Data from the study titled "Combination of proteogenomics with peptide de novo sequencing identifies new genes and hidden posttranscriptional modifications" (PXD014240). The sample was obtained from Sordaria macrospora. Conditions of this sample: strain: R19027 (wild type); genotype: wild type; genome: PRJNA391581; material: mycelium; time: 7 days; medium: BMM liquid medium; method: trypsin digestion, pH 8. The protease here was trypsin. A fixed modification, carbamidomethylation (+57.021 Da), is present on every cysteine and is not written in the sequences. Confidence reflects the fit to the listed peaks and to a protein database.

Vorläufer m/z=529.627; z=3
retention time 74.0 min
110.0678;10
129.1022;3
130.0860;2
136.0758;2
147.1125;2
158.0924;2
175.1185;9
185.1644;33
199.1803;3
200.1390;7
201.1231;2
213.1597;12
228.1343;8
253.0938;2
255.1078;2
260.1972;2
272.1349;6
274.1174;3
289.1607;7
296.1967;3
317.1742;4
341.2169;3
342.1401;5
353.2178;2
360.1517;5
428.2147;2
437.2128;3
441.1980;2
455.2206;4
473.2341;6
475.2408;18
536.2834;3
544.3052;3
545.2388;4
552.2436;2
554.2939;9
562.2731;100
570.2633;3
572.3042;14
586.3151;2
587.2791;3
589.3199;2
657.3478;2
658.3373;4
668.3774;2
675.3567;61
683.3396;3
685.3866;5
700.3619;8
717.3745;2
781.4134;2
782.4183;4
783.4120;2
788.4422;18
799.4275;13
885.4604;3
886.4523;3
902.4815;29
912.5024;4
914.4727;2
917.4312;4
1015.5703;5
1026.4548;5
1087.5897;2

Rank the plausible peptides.
VLGGSSAINLLSWNR
Conf.: near certain

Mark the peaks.
158.0924: y1-NH3; 175.1185: y1; 185.1644: a2; 200.1390: int IN-CO; 201.1231: int LS; 213.1597: b2; 228.1343: int IN; 272.1349: y2-NH3; 274.1174: int SW; 289.1607: y2; 341.2169: int INL; 475.2408: y3; 544.3052: a7; 554.2939: b7-H2O; 562.2731: y4; 572.3042: b7; 657.3478: y5-H2O; 658.3373: y5-NH3; 675.3567: y5; 685.3866: b8; 781.4134: b9-H2O; 788.4422: y6; 799.4275: b9; 885.4604: y7-NH3; 902.4815: y7; 1015.5703: y8

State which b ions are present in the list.
b2, b7, b8 and b9.

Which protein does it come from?
Glucose-methanol-choline oxidoreductase N-terminal domain-containing protein (SMACR_00180, A0A8S9A8V0), residues 110 to 124.